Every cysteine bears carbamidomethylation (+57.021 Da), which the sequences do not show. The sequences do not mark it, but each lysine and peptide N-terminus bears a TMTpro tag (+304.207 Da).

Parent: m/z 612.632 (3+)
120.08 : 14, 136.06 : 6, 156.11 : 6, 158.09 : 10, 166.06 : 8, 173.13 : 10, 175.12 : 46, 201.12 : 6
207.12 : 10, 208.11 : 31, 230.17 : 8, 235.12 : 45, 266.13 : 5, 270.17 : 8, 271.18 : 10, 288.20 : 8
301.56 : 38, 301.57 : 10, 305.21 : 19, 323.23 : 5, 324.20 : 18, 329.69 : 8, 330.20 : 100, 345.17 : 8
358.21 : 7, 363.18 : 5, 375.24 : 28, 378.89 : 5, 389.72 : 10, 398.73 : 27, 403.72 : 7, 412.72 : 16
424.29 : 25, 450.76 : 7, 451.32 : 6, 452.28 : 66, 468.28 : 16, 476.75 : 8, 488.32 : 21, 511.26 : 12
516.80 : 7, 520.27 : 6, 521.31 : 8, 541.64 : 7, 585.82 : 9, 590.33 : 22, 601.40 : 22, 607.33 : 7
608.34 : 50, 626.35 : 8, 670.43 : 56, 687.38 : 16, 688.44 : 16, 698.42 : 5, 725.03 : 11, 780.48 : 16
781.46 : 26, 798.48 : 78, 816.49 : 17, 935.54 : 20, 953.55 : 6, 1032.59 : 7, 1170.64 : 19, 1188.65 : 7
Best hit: FSS[+79.9663]PHQS[+79.9663]LLSIR (fair, 80%); FS[+79.9663]SPHQS[+79.9663]LLSIR (speculative, 15%)
The doubt is over which residue is modified.
Assignments under the best match: Imm-F = 120.08 | y1-NH3 = 158.09 | int(LS-CO) = 173.13 | y1 = 175.12 | int(LS) = 201.12 | int(PH-CO) = 207.12 | int(PH) = 235.12 | int(HQ) = 266.13 | y2-NH3 = 271.18 | y2 = 288.20 | intact tag = 305.21 | y3-NH3 = 358.21 | int(PHQ) = 363.18 | y3 = 375.24 | a1 = 424.29 | b1 = 452.28 | y8-H3PO4(2+) = 468.28 | y4 = 488.32 | y9-H3PO4(2+) = 516.80 | b2-H2O = 521.31 | y5 = 601.40 | b3-H3PO4 = 608.34 | y6-H3PO4 = 670.43 | y7-H3PO4 = 798.48 | y8-H3PO4 = 935.54 | y9-H3PO4 = 1032.59

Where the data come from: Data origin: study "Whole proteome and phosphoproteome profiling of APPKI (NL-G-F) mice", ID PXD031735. Sample organism: Mus musculus. Sample conditions: material: brain. Digest: trypsin. MS/MS on Q Exactive HF, fragmentation by HCD.